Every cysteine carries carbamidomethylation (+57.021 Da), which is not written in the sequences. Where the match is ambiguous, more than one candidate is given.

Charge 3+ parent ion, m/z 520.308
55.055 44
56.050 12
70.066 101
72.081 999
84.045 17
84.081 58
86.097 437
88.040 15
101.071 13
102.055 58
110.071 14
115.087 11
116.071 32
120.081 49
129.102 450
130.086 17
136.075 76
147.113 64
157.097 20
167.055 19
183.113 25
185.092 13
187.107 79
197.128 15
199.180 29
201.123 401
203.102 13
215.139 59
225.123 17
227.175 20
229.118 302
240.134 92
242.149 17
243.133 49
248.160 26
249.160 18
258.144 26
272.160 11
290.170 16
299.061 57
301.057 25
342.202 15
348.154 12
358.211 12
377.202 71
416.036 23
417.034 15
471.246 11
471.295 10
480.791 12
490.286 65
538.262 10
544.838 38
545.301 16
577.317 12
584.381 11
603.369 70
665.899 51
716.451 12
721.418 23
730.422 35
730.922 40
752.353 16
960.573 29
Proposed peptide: VELEKPFILLSE[+14.0157]K
Confidence in the match: very likely, 90%
Matched intensity: 85%
Cleavages seen: 11 of 12
Order not fixed by the main ion series: P6-F7
Fragment assignments:
55.055 44 unassigned
56.050 12 unassigned
70.066 101 imm(P)
72.081 999 imm(V)
84.045 17 imm(E-H2O)
84.081 58 imm(K-NH3)
86.097 437 imm(L/I)
88.040 15 unassigned
101.071 13 unassigned
102.055 58 imm(E)
110.071 14 unassigned
115.087 11 unassigned
116.071 32 unassigned
120.081 49 imm(F)
129.102 450 y1-H2O
130.086 17 y1-NH3
136.075 76 unassigned
147.113 64 y1
157.097 20 unassigned
167.055 19 unassigned
183.113 25 unassigned
185.092 13 unassigned
187.107 79 unassigned
197.128 15 unassigned
199.180 29 internal IL-CO
201.123 401 a2
203.102 13 unassigned
215.139 59 internal EL-CO
225.123 17 internal EL-H2O
227.175 20 internal IL
229.118 302 b2
240.134 92 internal EK-H2O
242.149 17 unassigned
243.133 49 internal EL
248.160 26 unassigned
249.160 18 unassigned
258.144 26 internal EK
272.160 11 y2-H2O
290.170 16 y2
299.061 57 unassigned
301.057 25 unassigned
342.202 15 b3
348.154 12 unassigned
358.211 12 internal PFI
377.202 71 y3
416.036 23 unassigned
417.034 15 unassigned
471.246 11 b4
471.295 10 internal PFIL
480.791 12 y8++
490.286 65 y4
538.262 10 unassigned
544.838 38 y9++
545.301 16 unassigned
577.317 12 unassigned
584.381 11 internal PFILL
603.369 70 y5
665.899 51 y11++
716.451 12 y6
721.418 23 y12-H2O++
730.422 35 y12++
730.922 40 y12++ isotope
752.353 16 unassigned
960.573 29 y8

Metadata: Species sampled: Cryptococcus neoformans VNI. Cells were broken by bead beating in lysis buffer and the cytoplasmic extract was cleaned on a concentrator gel. Proteins were reduced, alkylated and digested in-gel with trypsin. Label-free nanoLC-MS/MS was run on an EASY-nLC1000 with a Q Exactive HF. Sample details: strain: clinical isolate 2807 (VNI); material: cytoplasmic protein extract of yeast cells; medium: minimal medium. The protease here was trypsin. The instrument was Q Exactive HF.